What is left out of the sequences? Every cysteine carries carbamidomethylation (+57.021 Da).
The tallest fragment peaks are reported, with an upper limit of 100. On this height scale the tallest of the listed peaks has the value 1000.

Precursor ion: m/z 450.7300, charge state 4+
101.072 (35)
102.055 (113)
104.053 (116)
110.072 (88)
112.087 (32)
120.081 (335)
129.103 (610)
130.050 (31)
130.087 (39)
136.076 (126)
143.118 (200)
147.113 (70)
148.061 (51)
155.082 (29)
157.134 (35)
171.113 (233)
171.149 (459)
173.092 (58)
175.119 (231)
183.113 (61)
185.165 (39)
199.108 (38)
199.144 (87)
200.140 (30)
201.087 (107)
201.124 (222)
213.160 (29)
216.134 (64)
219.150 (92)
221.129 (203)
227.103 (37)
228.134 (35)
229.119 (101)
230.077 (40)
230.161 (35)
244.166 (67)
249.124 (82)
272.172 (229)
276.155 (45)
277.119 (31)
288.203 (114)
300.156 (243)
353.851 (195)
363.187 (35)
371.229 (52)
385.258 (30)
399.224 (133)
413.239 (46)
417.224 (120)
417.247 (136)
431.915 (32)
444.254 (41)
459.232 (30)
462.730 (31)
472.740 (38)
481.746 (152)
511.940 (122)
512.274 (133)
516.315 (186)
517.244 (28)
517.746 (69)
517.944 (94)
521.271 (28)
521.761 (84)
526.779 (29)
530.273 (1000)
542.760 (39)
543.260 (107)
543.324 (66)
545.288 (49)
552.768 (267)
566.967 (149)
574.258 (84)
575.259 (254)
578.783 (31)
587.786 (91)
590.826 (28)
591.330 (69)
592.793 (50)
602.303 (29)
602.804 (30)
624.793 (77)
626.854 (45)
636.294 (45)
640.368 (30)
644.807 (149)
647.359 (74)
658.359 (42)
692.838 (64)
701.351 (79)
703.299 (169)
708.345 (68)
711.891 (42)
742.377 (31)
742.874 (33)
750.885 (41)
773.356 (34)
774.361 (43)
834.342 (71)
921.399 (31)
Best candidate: VAEVLNDPENMEKRR, 0.90
Mods: none; Elemental formula: C74H126N24O26S; Mass error: -4.8 ppm; Bonds covered: 10 of 14; Source protein: Kinesin light chain 1 (KLC1, Q07866); Location: 506-520; Species: Homo sapiens; Precursor neutral mass: 1798.891 Da; Residues whose order the peaks leave open: V1-A2, N10-E12, K13-R14
Marked peaks:
mz,ion
102.055,immonium E
104.053,immonium M
112.087,immonium R-NH3
143.118,a2
171.113,b2
175.119,y1
230.161,y3^2
300.156,b3
353.851,y8^3
371.229,a4
399.224,b4
413.239,AEVL internal
417.224,y6^2
472.740,y7-H2O^2
481.746,y7^2
521.271,y8-H2O^2
521.761,y8-NH3^2
530.273,y8^2
545.288,MEKR internal
578.783,y9-H2O^2
587.786,y9^2
636.294,y10-NH3^2
644.807,y10^2
692.838,y11-NH3^2
701.351,y11^2
742.377,y12-NH3^2
742.874,y12-NH3^2+i
750.885,y12^2

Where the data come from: The sample was obtained from Homo sapiens. The peptides result from digestion with trypsin. Fragmentation was done with HCD.